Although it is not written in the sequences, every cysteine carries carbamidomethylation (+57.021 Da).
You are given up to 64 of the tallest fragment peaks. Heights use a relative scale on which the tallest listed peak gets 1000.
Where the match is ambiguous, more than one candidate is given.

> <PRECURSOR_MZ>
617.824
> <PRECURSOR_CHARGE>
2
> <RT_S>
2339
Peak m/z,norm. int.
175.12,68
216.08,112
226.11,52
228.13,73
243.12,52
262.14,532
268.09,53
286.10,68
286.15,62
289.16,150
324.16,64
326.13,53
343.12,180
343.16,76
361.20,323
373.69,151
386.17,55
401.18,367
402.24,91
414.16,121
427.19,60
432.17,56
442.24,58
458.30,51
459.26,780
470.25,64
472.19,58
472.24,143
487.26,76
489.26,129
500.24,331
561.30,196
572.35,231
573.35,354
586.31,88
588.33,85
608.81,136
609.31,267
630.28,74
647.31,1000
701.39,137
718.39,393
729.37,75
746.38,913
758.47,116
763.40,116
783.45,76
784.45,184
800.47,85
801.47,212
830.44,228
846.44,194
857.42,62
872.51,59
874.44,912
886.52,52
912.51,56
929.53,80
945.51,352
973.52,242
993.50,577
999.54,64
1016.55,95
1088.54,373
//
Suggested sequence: REDVFVQVDK, 0.99
Chemical formula: C54H87N15O18 | Monoisotopic mass: 1233.6354 Da | Bond coverage: 8 of 9 | Protein: Phage particle protein (gp38, A9J7C7) | Residues: 29-38 | Order taken from the database: R1-E2
Assignments: b(5) 647.31; b(6) 746.38; b(7) 874.44; y(2) 262.14; y(6)-NH3 718.39; b(9) 1088.54; b(3) 401.18; a(8) 945.51; b(4) 500.24; y(3) 361.20; precursor-NH3 2+ 609.31; b(8) 973.52; a(7) 846.44; b(6) 2+ 373.69; y(4)-NH3 472.24; precursor-H2O 2+ 608.81; y(4) 489.26; y(5) 588.33; b(8) 2+ 487.26; int QVD 343.16; b(5)-NH3 630.28; b(5) 2+ 324.16; b(2) 286.15; b(7)-NH3 857.42

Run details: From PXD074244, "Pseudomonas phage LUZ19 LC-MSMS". The sample originates from Pseudomonas phage LUZ19. SDT buffer lysis (SDS, DTT, 95°C), FASP trypsin digestion; nanoLC on Acclaim PepMap C18 (100 min gradient) with Impact II QTOF, CaptiveSpray nanoBooster, data-dependent CID MS/MS. enzyme=trypsin. Acquired on impact II.